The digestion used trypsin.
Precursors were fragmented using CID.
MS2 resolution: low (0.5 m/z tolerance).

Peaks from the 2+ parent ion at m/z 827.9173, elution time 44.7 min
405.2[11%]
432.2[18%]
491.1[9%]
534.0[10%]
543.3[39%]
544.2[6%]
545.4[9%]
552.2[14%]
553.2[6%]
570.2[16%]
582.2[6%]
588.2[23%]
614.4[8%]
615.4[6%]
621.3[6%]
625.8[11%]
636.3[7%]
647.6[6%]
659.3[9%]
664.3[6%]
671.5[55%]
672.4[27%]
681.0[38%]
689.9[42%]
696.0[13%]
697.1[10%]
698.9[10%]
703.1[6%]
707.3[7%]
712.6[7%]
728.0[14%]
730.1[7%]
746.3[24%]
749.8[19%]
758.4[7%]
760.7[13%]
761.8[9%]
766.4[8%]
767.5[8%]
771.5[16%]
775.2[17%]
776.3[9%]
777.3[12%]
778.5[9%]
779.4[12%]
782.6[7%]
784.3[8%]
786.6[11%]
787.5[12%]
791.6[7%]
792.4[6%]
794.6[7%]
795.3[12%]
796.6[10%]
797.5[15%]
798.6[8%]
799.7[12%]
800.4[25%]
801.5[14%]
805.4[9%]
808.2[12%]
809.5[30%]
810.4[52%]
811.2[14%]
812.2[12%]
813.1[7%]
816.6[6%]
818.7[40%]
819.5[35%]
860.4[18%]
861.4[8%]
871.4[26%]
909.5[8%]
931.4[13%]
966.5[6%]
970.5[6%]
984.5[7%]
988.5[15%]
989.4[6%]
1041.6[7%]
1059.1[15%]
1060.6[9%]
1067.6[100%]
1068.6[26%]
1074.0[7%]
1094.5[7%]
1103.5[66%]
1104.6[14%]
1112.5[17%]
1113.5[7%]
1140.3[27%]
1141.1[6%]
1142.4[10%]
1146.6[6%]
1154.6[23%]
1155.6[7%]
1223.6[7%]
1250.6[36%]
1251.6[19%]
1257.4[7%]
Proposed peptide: EEELSPVAEGAPVTAR
Match confidence: near certain
PTMs: none; Chemical formula: C70H115N19O27; Precursor mass error: -0.6 ppm; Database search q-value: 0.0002
Fragment assignments:
y11+ 1067.6
y7+ 671.5
p-H2O++ 818.7
y5+ 543.3
y13-NH3+ 1250.6
y7+ 13C 672.4
y9+ 871.4
y11+ 13C 1068.6
y8+ 800.4
y12+ 1154.6
b5+ 588.2
y13-NH3+ 13C 1251.6
b11+ 1112.5
b5-H2O+ 570.2
y8+ 13C 801.5
y14++ 698.9
y6+ 614.4
b7-H2O+ 766.4
b7+ 784.3
b9+ 984.5
b11-H2O+ 1094.5
y12+ 13C 1155.6
b11+ 13C 1113.5
b9-H2O+ 966.5
y5+ 13C 544.2
y10+ 970.5